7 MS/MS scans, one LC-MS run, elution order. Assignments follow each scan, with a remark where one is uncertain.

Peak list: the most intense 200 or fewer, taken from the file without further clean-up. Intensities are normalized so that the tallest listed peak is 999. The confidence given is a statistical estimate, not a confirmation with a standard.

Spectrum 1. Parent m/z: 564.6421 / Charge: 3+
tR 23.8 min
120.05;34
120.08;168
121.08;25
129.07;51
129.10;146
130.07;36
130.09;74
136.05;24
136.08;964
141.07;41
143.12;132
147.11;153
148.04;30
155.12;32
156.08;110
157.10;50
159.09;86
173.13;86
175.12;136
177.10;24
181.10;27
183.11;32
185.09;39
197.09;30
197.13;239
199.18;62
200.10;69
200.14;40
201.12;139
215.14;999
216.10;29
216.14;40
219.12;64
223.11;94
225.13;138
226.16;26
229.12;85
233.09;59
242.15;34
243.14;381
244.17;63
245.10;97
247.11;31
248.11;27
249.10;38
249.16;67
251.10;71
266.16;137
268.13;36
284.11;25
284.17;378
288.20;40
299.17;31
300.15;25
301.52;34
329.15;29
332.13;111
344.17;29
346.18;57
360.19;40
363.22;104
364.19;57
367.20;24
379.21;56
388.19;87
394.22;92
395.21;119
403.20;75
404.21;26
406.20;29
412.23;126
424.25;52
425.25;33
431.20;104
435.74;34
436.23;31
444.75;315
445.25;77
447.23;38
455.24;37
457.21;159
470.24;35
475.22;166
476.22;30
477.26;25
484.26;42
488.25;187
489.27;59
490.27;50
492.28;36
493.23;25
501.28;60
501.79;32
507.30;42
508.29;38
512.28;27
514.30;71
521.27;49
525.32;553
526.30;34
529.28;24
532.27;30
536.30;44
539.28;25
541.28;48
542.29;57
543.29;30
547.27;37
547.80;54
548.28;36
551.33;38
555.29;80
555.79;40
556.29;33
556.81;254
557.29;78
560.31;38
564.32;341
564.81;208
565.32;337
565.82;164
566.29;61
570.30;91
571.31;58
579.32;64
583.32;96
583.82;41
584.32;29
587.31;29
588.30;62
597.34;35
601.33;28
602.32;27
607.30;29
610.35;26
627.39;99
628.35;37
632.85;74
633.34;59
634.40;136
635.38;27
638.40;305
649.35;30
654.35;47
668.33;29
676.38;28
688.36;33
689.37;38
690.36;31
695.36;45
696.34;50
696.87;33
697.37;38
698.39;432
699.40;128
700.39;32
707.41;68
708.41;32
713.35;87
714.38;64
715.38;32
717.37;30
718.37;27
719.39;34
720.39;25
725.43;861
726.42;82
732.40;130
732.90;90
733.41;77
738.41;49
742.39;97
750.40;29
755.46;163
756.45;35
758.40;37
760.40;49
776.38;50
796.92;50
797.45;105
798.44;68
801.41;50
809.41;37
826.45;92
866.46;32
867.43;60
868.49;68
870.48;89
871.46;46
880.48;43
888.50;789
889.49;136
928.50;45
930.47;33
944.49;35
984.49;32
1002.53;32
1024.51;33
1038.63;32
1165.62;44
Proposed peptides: {"VEAQVYILSK(me)EEGGR": "20%", "VEAQVYILSKE(me)EGGR": "5%", "VEAQVYILSKEE(me)GGR": "5%"}
Explained peaks for the leading candidate: Imm-Y = 136.08 | a2 = 201.12 | y1 = 175.12 | y8 = 889.49 | y13(2+) = 732.40 | y10(2+) = 583.32 | y13(2+) M+1 = 732.90 | b2 = 229.12 | y13(2+) M+2 = 733.41 | y8(2+) = 445.25 | y11(2+) = 632.85 | y11(2+) M+1 = 633.34 | y14(2+) = 796.92 | y7 = 776.38 | y8-H2O = 871.46 | y10 = 1165.62 | y10(2+) M+1 = 583.82 | y12(2+) M+1 = 697.37 | y6 = 689.37 | y12-NH3(2+) = 688.36 | y12(2+) = 696.87 | y9(2+) = 501.79 | y8-H2O(2+) = 436.23 | b6 = 690.36 | b14-H2O(2+) = 750.40 | b3 = 300.15

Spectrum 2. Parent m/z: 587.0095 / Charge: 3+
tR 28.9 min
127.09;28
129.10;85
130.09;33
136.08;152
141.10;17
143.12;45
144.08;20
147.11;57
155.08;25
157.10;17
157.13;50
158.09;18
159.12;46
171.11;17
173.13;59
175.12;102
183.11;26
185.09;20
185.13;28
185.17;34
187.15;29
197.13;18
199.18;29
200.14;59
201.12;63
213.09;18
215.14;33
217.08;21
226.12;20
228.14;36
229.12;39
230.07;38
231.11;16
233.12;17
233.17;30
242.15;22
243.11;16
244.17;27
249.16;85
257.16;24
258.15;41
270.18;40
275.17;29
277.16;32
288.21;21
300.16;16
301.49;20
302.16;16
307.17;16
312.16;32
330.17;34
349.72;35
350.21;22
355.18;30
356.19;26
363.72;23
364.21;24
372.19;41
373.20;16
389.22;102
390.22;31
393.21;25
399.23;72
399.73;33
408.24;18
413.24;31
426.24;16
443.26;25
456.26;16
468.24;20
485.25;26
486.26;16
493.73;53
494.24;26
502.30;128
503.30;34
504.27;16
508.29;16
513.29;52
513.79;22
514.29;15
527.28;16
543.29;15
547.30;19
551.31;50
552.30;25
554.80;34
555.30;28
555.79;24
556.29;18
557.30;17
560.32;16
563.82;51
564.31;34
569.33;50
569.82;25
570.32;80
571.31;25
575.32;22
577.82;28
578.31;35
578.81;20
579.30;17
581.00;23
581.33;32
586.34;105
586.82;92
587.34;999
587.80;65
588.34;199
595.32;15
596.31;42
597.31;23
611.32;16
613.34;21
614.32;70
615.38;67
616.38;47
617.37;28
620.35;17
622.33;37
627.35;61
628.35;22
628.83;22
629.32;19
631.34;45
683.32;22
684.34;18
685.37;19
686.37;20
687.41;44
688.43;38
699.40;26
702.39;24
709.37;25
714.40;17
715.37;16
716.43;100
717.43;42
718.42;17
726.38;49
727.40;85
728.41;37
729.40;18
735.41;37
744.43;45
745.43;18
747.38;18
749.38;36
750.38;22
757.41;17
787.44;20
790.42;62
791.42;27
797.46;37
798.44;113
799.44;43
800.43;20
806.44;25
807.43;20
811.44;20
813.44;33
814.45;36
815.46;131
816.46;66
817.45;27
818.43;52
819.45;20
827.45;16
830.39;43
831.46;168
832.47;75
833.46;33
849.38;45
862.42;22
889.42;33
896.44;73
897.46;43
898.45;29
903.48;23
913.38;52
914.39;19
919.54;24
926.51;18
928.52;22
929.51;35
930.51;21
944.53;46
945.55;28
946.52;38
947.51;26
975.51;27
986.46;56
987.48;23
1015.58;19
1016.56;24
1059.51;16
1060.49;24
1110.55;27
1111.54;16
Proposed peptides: {"QTGK(me2)TSIAIDTIINQK": "85%"}
Explained peaks: y7 = 831.46 | b8 = 815.46 | y4 = 502.30 | b8-NH3 = 798.44 | y3 = 389.22 | y6 = 716.43 | y1-H2O = 129.10 | b7-NH3 = 727.40 | y7 M+1 = 832.47 | b8-H2O(2+) = 399.23 | b6-NH3 = 614.32 | y5 = 615.38 | b8 M+1 = 816.46 | y1 = 147.11 | b10-H2O(2+) = 513.29 | b11-H2O(2+) = 563.82 | y5 M+1 = 616.38 | y8 = 944.53 | b6 = 631.34 | b7 = 744.43 | y6 M+1 = 717.43 | y2-NH3 = 258.15 | y3-NH3 = 372.19 | b8-H2O = 797.46 | y6-H2O(2+) = 349.72 | y4 M+1 = 503.30 | b11-H2O(2+) M+1 = 564.31 | y1-NH3 = 130.09 | b8-H2O(2+) M+1 = 399.73 | y7-H2O = 813.44 | parent-NH3(3+) = 581.33 | internal-IAID = 413.24 | y2 = 275.17 | internal-INQ = 356.19 | y6-NH3 = 699.40 | b4 = 443.26 | y2-H2O = 257.16 | b7-H2O(2+) = 363.72 | parent-H2O(3+) = 581.00 | b10-H2O(2+) M+1 = 513.79 | b6-H2O = 613.34 | y9 = 1015.58 | b7 M+1 = 745.43 | b8(2+) = 408.24 | b2-NH3 = 213.09 | y8-H2O = 926.51 | b12-H2O(2+) = 620.35 | b6-H2O(2+) = 307.17 | b5-NH3 = 527.28 | b4-NH3 = 426.24 | b9-NH3(2+) = 456.26 | y9(2+) = 508.29 | b10-H2O(2+) M+2 = 514.29

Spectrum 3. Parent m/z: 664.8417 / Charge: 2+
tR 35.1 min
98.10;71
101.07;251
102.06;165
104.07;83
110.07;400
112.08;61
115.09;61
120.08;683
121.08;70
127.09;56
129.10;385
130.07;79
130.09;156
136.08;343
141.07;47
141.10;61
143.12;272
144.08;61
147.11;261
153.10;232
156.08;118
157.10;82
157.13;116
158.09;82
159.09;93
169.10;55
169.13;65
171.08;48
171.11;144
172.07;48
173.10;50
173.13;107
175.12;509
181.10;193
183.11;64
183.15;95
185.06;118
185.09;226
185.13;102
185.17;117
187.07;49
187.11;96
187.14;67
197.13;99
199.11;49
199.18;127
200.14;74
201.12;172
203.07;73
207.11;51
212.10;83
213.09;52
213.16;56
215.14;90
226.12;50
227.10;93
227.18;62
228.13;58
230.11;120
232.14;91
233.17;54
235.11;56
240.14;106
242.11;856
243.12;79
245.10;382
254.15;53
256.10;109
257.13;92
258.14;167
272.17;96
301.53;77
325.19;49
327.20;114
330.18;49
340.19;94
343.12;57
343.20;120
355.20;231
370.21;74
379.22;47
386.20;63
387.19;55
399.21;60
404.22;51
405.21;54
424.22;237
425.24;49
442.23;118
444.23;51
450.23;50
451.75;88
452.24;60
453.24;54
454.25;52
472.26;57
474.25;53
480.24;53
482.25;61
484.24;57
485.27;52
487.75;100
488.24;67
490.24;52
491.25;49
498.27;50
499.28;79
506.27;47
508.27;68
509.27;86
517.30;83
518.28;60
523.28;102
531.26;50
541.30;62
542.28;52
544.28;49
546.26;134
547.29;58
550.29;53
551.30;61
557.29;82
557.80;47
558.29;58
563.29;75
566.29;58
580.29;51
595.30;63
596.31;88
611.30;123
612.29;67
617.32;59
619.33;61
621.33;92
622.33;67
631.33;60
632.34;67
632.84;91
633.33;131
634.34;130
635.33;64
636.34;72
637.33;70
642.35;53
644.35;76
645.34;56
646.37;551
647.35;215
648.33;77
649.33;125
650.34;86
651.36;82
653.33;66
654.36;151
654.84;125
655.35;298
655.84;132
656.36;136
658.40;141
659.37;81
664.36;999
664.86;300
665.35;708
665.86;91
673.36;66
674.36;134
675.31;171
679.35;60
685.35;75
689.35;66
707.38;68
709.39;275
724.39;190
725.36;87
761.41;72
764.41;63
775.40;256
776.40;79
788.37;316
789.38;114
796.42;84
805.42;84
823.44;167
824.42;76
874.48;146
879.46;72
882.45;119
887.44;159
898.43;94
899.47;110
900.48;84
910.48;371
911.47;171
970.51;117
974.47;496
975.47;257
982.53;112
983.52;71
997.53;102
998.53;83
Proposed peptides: {"(fo)-GVGISVLEM(ox)SHR": "85%"}
Explained peaks: b3 = 242.11 | y1 = 175.12 | y8 = 974.47 | Imm-H = 110.07 | y8-CH4SO = 910.48 | y6 = 788.37 | y8 M+1 = 975.47 | b5-H2O = 424.22 | b4 = 355.20 | b2 = 185.09 | internal-GIS = 258.14 | Imm-E = 102.06 | y7 = 887.44 | y5-CH4SO = 611.30 | b5 = 442.23 | y6 M+1 = 789.38 | a4 = 327.20 | internal-GIS-H2O = 240.14 | y8(2+) = 487.75 | a2 = 157.10 | y1-NH3 = 158.09 | y8(2+) M+1 = 488.24 | y5-CH4SO M+1 = 612.29 | y11(2+) = 622.33 | b6 = 541.30 | y4-CH4SO = 482.25 | y3 = 399.21

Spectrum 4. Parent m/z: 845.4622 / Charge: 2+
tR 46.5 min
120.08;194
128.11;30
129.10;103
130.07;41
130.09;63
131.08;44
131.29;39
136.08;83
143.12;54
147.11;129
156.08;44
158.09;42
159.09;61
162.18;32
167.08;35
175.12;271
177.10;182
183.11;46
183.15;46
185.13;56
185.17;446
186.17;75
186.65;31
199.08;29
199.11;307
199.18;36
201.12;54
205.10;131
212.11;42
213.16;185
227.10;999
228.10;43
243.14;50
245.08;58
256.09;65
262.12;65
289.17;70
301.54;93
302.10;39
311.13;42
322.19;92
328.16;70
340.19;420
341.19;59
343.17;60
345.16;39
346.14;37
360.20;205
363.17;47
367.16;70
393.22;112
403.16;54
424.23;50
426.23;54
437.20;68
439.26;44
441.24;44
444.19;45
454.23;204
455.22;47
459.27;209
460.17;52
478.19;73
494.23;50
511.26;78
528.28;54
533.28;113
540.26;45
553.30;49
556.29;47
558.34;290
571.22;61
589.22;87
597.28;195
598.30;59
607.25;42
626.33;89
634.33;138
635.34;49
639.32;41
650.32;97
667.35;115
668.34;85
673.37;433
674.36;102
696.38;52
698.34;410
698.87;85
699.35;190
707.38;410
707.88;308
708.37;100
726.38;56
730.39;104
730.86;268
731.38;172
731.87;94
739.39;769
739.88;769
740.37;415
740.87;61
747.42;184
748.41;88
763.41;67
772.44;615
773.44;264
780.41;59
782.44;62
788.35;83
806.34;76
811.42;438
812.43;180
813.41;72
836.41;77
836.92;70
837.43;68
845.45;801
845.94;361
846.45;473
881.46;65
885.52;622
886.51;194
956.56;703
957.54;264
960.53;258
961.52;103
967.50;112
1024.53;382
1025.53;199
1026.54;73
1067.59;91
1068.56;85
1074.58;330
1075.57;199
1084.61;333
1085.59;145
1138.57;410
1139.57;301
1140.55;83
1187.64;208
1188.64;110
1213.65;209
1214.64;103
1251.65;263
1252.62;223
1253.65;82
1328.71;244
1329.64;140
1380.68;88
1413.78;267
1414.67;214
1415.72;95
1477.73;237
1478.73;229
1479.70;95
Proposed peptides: {"VIPELNGK(fo)LTGM(ox)AFR": "90%"}
Explained peaks: parent(2+) = 845.45 | y13(2+) = 739.39 | a2 = 185.17 | y7 = 811.42 | internal-IPE = 340.19 | y10 = 1138.57 | y6 = 698.34 | y9 = 1024.53 | y10 M+1 = 1139.57 | y1 = 175.12 | y13-NH3(2+) = 730.86 | y11 = 1251.65 | y9-CH4SO = 960.53 | y13 = 1477.73 | y13 M+1 = 1478.73 | internal-PELN = 454.23 | y9 M+1 = 1025.53 | y5 = 597.28 | Imm-F = 120.08 | y6 M+1 = 699.35 | b2 = 213.16 | y7-CH4SO = 747.42 | y8 = 967.50 | y3 = 393.22 | y13-H2O(2+) = 730.39 | y2 = 322.19 | y11(2+) = 626.33 | y12 = 1380.68 | a2 M+1 = 186.17 | y9 M+2 = 1026.54 | internal-NGK(fo) = 328.16 | internal-IPE M+1 = 341.19 | y4 = 540.26 | b4 = 439.26 | y1-NH3 = 158.09

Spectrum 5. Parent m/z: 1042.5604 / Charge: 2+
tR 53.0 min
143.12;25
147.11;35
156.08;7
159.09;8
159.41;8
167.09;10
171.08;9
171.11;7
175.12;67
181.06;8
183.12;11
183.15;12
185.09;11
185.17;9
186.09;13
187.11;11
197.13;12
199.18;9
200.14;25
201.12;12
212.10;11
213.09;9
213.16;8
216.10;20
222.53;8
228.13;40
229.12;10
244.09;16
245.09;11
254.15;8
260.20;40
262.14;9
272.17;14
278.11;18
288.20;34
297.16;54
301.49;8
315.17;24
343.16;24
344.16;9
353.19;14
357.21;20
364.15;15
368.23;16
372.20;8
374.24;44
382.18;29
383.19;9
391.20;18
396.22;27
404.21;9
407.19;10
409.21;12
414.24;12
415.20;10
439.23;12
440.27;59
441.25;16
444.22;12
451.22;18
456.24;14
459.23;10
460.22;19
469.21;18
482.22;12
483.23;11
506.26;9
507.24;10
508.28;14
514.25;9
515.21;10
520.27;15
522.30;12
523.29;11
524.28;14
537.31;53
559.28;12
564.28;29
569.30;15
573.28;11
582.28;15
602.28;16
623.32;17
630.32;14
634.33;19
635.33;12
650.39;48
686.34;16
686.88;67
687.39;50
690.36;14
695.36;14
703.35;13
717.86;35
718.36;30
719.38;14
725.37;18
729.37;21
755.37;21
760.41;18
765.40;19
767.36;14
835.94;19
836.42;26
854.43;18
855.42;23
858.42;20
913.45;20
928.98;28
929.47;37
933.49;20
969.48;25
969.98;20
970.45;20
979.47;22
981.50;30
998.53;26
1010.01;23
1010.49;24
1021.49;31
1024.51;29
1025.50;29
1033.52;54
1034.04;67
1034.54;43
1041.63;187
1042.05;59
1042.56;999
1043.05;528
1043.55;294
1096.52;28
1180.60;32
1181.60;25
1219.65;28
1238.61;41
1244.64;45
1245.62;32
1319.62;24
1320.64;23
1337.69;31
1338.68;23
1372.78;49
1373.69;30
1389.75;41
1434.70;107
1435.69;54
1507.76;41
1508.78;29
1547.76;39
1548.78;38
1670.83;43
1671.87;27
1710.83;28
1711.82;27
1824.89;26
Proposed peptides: {"AGVSVYGIVK(me)DSEDIYNLK": "90%"}
Explained peaks: b14 = 1434.70 | parent-NH3(2+) = 1034.04 | b14 M+1 = 1435.69 | b4-H2O = 297.16 | y4 = 537.31 | y5 = 650.39 | y3 = 374.24 | parent-NH3(2+) M+1 = 1034.54 | y10 = 1238.61 | y2 = 260.20 | b3 = 228.13 | b15 = 1547.76 | b15 M+1 = 1548.78 | y16(2+) M+1 = 929.47 | b14(2+) = 717.86 | y1 = 147.11 | y11 = 1337.69 | y8 = 981.50 | y16(2+) = 928.98 | b16 = 1710.83 | y9 = 1096.52 | b5-H2O = 396.22 | b17 = 1824.89 | y18-NH3(2+) = 998.53 | b18(2+) = 969.48 | a3 = 200.14 | b4 = 315.17 | y11 M+1 = 1338.68 | y11-NH3 = 1320.64 | y3-NH3 = 357.21 | y14(2+) = 835.94 | y6 = 765.40 | b7 = 634.33 | internal-IYN = 391.20 | y4-NH3 = 520.27 | b5 = 414.24 | b6-H2O = 559.28 | b7 M+1 = 635.33

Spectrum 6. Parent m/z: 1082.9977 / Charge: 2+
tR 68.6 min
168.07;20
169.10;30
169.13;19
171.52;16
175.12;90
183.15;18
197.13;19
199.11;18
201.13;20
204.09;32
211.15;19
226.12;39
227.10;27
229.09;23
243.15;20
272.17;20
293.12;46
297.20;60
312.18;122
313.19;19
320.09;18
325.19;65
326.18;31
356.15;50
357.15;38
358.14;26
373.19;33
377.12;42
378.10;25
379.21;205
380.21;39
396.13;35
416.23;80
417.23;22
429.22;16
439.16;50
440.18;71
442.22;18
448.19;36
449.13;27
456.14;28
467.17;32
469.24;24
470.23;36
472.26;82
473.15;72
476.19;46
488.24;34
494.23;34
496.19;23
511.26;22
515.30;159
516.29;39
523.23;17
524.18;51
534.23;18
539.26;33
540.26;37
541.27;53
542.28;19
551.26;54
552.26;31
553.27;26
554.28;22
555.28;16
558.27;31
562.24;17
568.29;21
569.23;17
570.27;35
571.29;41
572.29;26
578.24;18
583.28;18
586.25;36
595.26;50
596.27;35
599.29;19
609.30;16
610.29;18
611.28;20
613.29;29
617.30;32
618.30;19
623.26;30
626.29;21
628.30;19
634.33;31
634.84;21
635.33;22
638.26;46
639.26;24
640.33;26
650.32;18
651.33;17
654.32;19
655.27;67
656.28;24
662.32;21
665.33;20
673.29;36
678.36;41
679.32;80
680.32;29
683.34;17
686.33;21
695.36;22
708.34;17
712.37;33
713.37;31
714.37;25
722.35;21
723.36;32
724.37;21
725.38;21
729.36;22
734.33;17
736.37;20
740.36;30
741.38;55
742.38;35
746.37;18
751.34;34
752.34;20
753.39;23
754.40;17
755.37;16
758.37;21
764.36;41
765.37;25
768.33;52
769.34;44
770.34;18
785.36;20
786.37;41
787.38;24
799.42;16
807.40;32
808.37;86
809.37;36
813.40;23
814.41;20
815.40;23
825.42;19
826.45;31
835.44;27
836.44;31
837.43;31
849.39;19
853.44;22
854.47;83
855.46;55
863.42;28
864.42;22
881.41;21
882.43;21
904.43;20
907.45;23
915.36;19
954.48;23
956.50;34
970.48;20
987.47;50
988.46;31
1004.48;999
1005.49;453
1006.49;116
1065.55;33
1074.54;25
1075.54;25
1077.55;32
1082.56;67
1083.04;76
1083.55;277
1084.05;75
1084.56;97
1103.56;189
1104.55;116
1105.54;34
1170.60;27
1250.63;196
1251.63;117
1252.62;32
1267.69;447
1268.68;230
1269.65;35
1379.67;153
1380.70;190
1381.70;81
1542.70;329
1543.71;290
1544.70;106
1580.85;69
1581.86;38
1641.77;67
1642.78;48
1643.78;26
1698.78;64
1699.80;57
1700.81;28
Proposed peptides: {"FC(triox)PAGVYEFVPVEQGDGFR": "85%"}
Explained peaks: y9 = 1004.48 | y9 M+1 = 1005.49 | y13 = 1542.70 | y13 M+1 = 1543.71 | y3 = 379.21 | y11 = 1250.63 | y10 = 1103.56 | y12 = 1379.67 | y11 M+1 = 1251.63 | y10 M+1 = 1104.55 | y9 M+2 = 1006.49 | y13 M+2 = 1544.70 | y1 = 175.12 | y7 = 808.37 | y6 = 679.32 | y14 = 1641.77 | internal-PAGV = 325.19 | y15 = 1698.78 | y5 = 551.26 | b5 = 524.18 | y9-NH3 = 987.47 | a6 = 595.26 | y14 M+1 = 1642.78 | internal-C(triox)PAG = 377.12 | internal-PAG = 226.12 | y3 M+1 = 380.21 | y7 M+1 = 809.37 | b3 = 396.13 | y4 = 494.23 | b4 = 467.17 | y11-NH3(2+) = 617.30 | y5 M+1 = 552.26 | b6 = 623.26 | y6 M+1 = 680.32 | y14 M+2 = 1643.78 | a5 = 496.19 | b8 = 915.36 | internal-C(triox)PA = 320.09 | y5-NH3 = 534.23

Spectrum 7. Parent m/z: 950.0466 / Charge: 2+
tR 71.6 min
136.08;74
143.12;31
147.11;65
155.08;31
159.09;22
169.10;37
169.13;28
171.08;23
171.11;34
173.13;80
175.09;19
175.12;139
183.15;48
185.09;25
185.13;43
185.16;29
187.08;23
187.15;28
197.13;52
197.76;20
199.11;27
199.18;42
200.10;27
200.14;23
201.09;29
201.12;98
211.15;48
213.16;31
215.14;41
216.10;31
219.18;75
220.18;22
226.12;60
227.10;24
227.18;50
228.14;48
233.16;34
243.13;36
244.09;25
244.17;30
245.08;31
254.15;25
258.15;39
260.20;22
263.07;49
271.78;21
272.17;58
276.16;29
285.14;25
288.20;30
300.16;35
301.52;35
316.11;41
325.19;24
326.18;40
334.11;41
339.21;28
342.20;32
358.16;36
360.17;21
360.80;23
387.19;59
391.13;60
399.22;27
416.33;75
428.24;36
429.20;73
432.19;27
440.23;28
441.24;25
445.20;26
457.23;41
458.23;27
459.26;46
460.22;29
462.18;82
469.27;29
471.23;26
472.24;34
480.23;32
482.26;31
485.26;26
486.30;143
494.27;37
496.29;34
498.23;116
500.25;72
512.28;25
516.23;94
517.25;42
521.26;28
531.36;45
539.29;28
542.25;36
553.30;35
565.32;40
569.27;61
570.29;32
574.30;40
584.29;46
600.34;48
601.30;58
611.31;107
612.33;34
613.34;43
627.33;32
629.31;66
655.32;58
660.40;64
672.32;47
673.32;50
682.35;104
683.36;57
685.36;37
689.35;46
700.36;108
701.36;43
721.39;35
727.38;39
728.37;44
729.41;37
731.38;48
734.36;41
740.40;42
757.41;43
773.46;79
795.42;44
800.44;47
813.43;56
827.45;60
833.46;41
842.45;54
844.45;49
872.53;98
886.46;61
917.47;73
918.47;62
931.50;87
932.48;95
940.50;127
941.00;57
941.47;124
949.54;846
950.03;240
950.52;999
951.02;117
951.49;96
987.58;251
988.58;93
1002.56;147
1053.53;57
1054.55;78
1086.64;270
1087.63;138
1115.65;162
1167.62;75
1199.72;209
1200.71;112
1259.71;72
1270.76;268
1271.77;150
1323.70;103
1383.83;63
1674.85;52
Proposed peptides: {"SLADELALVDVLEDK(me2)LK": "85%"}
Explained peaks: y9 = 1086.64 | y11 = 1270.76 | y8 = 987.58 | y10 = 1199.72 | y11 M+1 = 1271.77 | y9 M+1 = 1087.63 | b5-H2O = 498.23 | b7 = 700.36 | b6-H2O = 611.31 | b7-H2O = 682.35 | y7 = 872.53 | b2 = 201.12 | b5 = 516.23 | y8 M+1 = 988.58 | a2 = 173.13 | y3 = 416.33 | internal-LADE = 429.20 | b6 = 629.31 | y1 = 147.11 | y5 = 660.40 | y12 = 1383.83 | b4 = 387.19 | b7-H2O M+1 = 683.36 | b8 = 813.43 | y4 = 531.36 | b8-H2O = 795.42 | b7 M+1 = 701.36 | internal-DVLE = 457.23 | internal-DEL = 358.16 | a3 = 244.17 | b3-H2O = 254.15 | y2 = 260.20

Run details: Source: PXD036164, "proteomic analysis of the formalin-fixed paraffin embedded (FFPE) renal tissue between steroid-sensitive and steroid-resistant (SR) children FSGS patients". Source species: Homo sapiens. Sample details: material: kidney biopsy, formalin-fixed paraffin-embedded; clinical group: focal segmental glomerulosclerosis (children). Protein digestion was performed with trypsin. Mass spectrometer Q Exactive HF, fragmentation HCD.